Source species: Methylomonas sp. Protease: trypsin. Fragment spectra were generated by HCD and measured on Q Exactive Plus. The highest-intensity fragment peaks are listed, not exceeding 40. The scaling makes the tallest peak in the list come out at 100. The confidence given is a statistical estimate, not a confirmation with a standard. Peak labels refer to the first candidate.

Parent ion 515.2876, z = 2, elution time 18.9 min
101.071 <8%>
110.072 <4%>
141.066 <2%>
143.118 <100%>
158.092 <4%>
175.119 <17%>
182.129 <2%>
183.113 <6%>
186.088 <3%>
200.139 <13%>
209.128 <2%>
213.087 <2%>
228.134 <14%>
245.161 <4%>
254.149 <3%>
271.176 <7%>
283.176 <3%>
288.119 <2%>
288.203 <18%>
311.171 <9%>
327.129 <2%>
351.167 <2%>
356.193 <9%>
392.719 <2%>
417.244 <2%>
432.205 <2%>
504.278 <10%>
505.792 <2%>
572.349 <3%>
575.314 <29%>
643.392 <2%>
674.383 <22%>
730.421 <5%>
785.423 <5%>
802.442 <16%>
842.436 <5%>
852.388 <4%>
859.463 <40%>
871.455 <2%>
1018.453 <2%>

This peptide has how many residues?
It contains 9 residues.

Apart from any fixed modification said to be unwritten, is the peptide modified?
Yes, it bears carbamidomethylation on the N-terminus.

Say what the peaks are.
175.119 y1 +R
288.203 y2 +I
417.244 y3 +E
504.278 y4 +S
575.314 y5 +A
674.383 y6 +V
802.442 y7 +Q
859.463 y8 +G
228.134 b2 +(+57.02)-LG
356.193 b3 +Q
158.092 y1-NH3
271.176 y2-NH3
392.719 y7-H2O^2
842.436 y8-NH3
143.118 a1
200.139 a2
186.088 int. GQ
288.119 int. ASE
101.071 imm Q

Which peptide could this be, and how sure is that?
(+57.02)-LGQVASEIR [high]

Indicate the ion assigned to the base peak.
Identity of m/z 143.118: a1 - the first residue (L), charge 1+, minus CO.

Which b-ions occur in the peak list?
b2 and b3.

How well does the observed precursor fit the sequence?
m/z calculated: 515.2880. Resulting error: -0.8 ppm.